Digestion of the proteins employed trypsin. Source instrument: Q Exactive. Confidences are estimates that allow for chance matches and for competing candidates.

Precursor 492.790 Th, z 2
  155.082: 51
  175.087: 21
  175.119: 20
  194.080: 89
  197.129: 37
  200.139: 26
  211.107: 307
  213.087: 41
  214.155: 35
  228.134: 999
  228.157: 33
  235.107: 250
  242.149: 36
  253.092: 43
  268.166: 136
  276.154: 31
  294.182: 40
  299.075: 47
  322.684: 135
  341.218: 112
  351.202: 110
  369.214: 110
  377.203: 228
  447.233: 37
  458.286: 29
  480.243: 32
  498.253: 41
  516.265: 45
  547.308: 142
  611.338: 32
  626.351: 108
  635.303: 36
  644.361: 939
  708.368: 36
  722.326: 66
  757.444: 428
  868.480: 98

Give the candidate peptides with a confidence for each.
VQLPGLTEK
Conf.: high, 99%

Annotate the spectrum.
int PG 155.082, a2+ 200.139, b2-NH3+ 211.107, int QL-CO 214.155, b2+ 228.134, int QL 242.149, int LPG 268.166, y2+ 276.154, y6++ 322.684, b3+ 341.218, int PGLT 369.214, y3+ 377.203, int PGLTE 498.253, y5+ 547.308, y6-H2O+ 626.351, y6+ 644.361, y7+ 757.444, y8-NH3+ 868.480

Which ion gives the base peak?
The annotation at m/z 228.134 is b2+, which stands for the first 2 residues (VQ), charge 1+.

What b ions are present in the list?
b2 and b3.